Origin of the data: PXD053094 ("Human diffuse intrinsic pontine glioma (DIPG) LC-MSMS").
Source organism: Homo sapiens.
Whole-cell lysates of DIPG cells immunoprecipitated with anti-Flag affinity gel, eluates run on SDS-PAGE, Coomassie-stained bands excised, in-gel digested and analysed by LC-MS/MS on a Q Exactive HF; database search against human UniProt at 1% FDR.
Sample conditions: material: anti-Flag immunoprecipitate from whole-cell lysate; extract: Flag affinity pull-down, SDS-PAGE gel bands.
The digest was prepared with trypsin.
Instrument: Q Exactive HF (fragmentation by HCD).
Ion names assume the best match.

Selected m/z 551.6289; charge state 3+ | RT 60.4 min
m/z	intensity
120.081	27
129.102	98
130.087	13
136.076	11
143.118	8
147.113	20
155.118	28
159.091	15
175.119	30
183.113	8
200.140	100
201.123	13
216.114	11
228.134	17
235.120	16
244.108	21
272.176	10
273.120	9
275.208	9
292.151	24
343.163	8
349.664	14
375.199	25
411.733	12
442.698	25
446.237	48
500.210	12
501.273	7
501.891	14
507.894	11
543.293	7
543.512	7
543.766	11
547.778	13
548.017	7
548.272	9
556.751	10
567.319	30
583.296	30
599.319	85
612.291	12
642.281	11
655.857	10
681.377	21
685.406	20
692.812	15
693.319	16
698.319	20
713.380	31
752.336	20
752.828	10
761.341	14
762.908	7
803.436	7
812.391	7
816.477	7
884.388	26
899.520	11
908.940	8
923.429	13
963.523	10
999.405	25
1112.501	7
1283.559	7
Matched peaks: 129.10 -> y1-H2O+, 130.09 -> y1-NH3+, 147.11 -> y1+, 200.14 -> a2+, 228.13 -> b2+, 275.21 -> y2+, 343.16 -> b3+, 567.32 -> y10-CH4SO++, 599.32 -> y10++, 655.86 -> y11++, 681.38 -> y12-CH4SO++, 713.38 -> y12++, 762.91 -> y13++, 816.48 -> y7+, 899.52 -> y8-CH4SO+, 963.52 -> y8+
Rank 1: [+57.0215]-AVDIPHM[+15.9949]DIEALKK
Conf.: 75%